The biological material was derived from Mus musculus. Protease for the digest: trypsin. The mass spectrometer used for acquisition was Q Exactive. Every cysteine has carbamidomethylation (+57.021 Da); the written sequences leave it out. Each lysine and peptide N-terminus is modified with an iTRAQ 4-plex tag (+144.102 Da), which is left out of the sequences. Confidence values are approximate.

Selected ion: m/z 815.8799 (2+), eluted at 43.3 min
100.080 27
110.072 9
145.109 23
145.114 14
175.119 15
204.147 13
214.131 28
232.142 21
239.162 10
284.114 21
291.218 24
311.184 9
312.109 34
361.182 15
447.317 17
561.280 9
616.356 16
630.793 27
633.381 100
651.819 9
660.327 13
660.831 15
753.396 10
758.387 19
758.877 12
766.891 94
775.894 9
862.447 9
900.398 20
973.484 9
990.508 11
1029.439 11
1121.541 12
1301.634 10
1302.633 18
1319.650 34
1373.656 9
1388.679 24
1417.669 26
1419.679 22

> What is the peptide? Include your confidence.
S(ph)PTMQNDGERK, 99%

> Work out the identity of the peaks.
y4 633.38; p-H3PO4²⁺ 766.89; b1 312.11; y10 1319.65; y1 291.22; tag ion 145.11; a1 284.11; b7-H3PO4 900.40; y10-NH3 1302.63; y2 447.32; y4-NH3 616.36; y10²⁺+i 660.83; y10²⁺ 660.33; y8 1121.54; y7 990.51; y10-H2O 1301.63; b2-H3PO4 311.18; y7-NH3 973.48; y6 862.45; y10-NH3²⁺ 651.82; y8²⁺ 561.28

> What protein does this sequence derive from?
Solute carrier organic anion transporter family member 1A4 (Slco1a4, Q9EP96), residues 657 to 667.

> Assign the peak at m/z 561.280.
The peak at m/z 561.280 is y8²⁺: the last 8 residues (MQNDGERK), charge 2+.

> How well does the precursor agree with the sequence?
Calc. m/z 815.8786, error +1.6 ppm.